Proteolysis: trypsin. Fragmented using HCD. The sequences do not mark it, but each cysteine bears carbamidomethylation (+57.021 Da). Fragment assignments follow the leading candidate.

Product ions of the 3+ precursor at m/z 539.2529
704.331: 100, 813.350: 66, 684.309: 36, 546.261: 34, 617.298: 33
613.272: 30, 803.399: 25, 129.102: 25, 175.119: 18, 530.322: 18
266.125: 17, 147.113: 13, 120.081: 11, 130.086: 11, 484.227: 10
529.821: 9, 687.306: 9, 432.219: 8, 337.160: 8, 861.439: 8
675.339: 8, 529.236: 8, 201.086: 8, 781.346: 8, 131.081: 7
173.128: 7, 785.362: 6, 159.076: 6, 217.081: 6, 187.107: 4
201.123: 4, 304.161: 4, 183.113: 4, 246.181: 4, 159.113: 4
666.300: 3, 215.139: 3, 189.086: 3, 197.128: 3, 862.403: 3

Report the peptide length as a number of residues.
It has 14 residues.

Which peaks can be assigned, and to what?
704.331 [y6], 813.350 [b7], 684.309 [b6], 546.261 [y4], 617.298 [y5], 613.272 [b5], 803.399 [y7], 175.119 [y1], 266.125 [b2], 120.081 [F immonium], 484.227 [b4], 687.306 [y6-NH3], 432.219 [y3], 337.160 [b3], 529.236 [y4-NH3], 201.086 [internal EA], 131.081 [internal SA-CO], 159.076 [internal SA], 187.107 [internal VS], 304.161 [y2], 159.113 [internal VS-CO], 666.300 [b6-H2O]

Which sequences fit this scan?
HQAFEAEVSANQER
Estimated confidence: near certain

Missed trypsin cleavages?
No missed sites.

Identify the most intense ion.
At m/z 704.331 the ion is y6, which denotes the last 6 residues (SANQER), charge 1+.

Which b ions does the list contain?
b2, b3, b4, b5, b6 and b7.